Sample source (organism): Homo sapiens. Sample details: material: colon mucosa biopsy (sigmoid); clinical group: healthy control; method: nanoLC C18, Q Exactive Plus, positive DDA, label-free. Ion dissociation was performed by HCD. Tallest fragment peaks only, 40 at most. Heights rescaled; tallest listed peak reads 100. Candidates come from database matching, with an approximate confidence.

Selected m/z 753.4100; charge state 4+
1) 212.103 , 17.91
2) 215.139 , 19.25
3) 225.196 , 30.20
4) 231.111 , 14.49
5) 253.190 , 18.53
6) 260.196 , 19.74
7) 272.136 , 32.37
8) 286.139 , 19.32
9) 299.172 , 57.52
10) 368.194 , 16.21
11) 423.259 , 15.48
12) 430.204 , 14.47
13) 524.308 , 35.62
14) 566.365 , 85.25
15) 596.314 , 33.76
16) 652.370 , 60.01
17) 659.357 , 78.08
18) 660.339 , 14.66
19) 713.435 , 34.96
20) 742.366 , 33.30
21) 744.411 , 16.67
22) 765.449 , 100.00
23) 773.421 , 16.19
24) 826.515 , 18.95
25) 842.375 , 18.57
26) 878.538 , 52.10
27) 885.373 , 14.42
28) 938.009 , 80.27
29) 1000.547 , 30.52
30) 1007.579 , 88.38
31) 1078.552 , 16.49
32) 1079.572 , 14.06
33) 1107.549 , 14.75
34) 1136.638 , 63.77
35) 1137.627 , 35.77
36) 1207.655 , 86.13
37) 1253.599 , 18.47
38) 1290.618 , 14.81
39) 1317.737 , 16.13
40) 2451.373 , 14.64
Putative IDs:
* [Acetyl]-LKKKYYEEPRKGIQAEEILQTYLK, 90%
PTMs: acetylation on the N-terminus; Elemental formula: C139H224N34O40; Error: -14.3 ppm; Bonds covered: 8 of 23; Taxon: Homo sapiens; Neutral mass: 3009.611 Da; Order not fixed by the main ion series: L1-Q14, A15-E16, L23-K24
Peak identities:
1) 212.103 , 17.91 [n/a]
2) 215.139 , 19.25 [n/a]
3) 225.196 , 30.20 [n/a]
4) 231.111 , 14.49 [n/a]
5) 253.190 , 18.53 [n/a]
6) 260.196 , 19.74 [y2]
7) 272.136 , 32.37 [n/a]
8) 286.139 , 19.32 [n/a]
9) 299.172 , 57.52 [int GIQ]
10) 368.194 , 16.21 [n/a]
11) 423.259 , 15.48 [y3]
12) 430.204 , 14.47 [n/a]
13) 524.308 , 35.62 [y4]
14) 566.365 , 85.25 [n/a]
15) 596.314 , 33.76 [n/a]
16) 652.370 , 60.01 [y5]
17) 659.357 , 78.08 [y11-H2O++]
18) 660.339 , 14.66 [n/a]
19) 713.435 , 34.96 [n/a]
20) 742.366 , 33.30 [n/a]
21) 744.411 , 16.67 [b11-H2O++]
22) 765.449 , 100.00 [y6]
23) 773.421 , 16.19 [b12-NH3++]
24) 826.515 , 18.95 [n/a]
25) 842.375 , 18.57 [n/a]
26) 878.538 , 52.10 [y7]
27) 885.373 , 14.42 [n/a]
28) 938.009 , 80.27 [n/a]
29) 1000.547 , 30.52 [n/a]
30) 1007.579 , 88.38 [y8]
31) 1078.552 , 16.49 [n/a]
32) 1079.572 , 14.06 [n/a]
33) 1107.549 , 14.75 [n/a]
34) 1136.638 , 63.77 [n/a]
35) 1137.627 , 35.77 [n/a]
36) 1207.655 , 86.13 [y10]
37) 1253.599 , 18.47 [n/a]
38) 1290.618 , 14.81 [n/a]
39) 1317.737 , 16.13 [n/a]
40) 2451.373 , 14.64 [n/a]